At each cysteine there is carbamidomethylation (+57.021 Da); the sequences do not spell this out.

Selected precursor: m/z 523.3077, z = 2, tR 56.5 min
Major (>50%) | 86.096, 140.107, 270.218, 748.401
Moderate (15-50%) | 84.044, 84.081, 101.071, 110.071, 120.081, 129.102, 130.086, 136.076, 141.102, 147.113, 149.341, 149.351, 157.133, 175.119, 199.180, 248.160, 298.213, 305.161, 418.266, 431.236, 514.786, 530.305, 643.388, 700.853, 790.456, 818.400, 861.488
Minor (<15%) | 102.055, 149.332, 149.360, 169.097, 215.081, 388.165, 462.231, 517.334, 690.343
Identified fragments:
mz,ion
147.113,y1 +K
248.160,y2 +T
418.266,y4 +GI
517.334,y5 +V
748.401,y7 +CA
861.488,y8 +I
298.213,b2 +K[Propionyl]I
129.102,y1-H2O
130.086,y1-NH3
157.133,a1
270.218,a2
388.165,internal CAVG
84.081,imm K-NH3
86.096,imm L/I
Top candidate: K[Propionyl]ICAVGITK
Reliability: strong, 90%
Other contenders: none close
Modifications: propionylation on K1
Theoretical neutral mass: 1044.6002 Da
Precursor mass error: +0.7 ppm
Bond coverage: 6 of 8
Species: Homo sapiens
Precursor neutral mass: 1044.601 Da
Residues the ladder does not order: C3-A4, G6-I7

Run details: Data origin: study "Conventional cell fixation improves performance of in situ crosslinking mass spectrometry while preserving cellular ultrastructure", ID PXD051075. Organisms in this study: Escherichia coli and Homo sapiens. Enzyme: trypsin. Which instrument and fragmentation? Orbitrap Eclipse and HCD.